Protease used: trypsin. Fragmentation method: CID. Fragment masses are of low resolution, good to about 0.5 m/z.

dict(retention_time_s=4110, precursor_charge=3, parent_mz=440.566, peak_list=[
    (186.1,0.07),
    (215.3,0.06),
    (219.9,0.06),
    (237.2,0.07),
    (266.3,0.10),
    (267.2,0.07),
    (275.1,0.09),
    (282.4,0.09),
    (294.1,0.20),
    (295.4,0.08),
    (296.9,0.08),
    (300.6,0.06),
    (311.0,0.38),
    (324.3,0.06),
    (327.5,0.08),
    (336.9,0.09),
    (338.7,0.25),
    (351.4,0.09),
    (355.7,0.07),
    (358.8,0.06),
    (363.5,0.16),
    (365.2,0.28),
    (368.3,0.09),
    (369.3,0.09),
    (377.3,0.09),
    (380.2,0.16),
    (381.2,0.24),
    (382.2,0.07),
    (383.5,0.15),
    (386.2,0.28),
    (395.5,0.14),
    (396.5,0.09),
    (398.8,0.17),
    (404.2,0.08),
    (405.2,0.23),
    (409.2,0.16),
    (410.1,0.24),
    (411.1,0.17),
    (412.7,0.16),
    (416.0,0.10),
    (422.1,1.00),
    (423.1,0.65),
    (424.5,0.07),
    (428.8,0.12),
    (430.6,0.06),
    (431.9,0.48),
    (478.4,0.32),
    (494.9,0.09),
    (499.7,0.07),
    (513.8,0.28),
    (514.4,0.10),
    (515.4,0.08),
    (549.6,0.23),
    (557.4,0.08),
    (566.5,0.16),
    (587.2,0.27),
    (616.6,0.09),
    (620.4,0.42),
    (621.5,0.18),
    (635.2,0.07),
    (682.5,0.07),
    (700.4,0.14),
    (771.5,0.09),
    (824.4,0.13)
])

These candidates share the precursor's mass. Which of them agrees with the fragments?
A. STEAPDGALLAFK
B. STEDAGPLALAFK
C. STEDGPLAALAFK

STEDGPLAALAFK, choice C.

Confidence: 99%
Annotation: 422.1 -> b9^2 | 620.4 -> y6 | 311.0 -> y6^2 | 478.4 -> y4 or b10^2 | 386.2 -> b8^2 | 365.2 -> y3 | 513.8 -> b11^2 | 587.2 -> b6 | 294.1 -> y2 or b6^2 | 621.5 -> y6 M+1 | 566.5 -> y11^2 | 700.4 -> b7 | 416.0 -> y8^2 | 771.5 -> b8